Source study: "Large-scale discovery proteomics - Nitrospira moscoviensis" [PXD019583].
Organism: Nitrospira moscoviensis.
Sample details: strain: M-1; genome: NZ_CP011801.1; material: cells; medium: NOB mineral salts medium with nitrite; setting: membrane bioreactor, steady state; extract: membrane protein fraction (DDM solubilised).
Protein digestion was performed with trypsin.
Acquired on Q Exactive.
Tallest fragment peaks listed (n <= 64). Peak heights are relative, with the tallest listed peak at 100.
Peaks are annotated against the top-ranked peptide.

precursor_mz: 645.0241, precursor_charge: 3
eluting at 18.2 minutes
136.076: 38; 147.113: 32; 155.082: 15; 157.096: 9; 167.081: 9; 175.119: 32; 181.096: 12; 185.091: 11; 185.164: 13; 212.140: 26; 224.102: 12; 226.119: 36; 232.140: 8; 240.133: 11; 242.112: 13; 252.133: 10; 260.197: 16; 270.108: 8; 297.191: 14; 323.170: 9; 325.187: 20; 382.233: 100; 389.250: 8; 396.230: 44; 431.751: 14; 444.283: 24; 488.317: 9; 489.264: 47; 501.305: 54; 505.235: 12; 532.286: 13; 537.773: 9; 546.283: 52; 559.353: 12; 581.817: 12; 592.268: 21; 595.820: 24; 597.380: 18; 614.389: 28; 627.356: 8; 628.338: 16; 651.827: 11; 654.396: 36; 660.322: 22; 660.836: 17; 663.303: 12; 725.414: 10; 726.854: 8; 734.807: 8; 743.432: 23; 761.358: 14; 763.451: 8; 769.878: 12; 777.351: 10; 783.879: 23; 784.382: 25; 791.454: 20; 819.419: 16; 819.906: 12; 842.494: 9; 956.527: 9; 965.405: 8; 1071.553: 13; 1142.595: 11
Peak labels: y1 +K at 147.113, y2 +L at 260.197, y4 +PS at 444.283, y5 +G at 501.305, y6 +I at 614.389, y7 +E at 743.432, y8 +V at 842.494, y11 +ADN at 1142.595, b5 at 597.380, b6 +G at 654.396, b7 +H at 791.454, b7(2+) at 396.230, b8(2+) +A at 431.751, b9(2+) +D at 489.264, b10(2+) +N at 546.283, b11(2+) +V at 595.820, y7-H2O at 725.414, b10-NH3(2+) at 537.773, b12-NH3(2+) at 651.827, a2 at 185.164, GP internal at 155.082, PS-CO internal at 157.096, PS-H2O internal at 167.081, PS internal at 185.091, GPS-H2O internal at 224.102, GPS internal at 242.112
Possible peptides:
1. LVRVEGHADNVEIGPSLK (prob. 99%)
Modified residues: none
Elemental formula: C84H141N25O27
Monoisotopic mass: 1932.0429 Da
Precursor mass error: +3.9 ppm
Explained intensity: 46%
From protein: OmpA-like domain-containing protein (NITMOv2_0169, A0A0K2G6X2)
Observed mass: 1932.050 Da
Order not fixed by the main ion series: L1-E5, P15-S16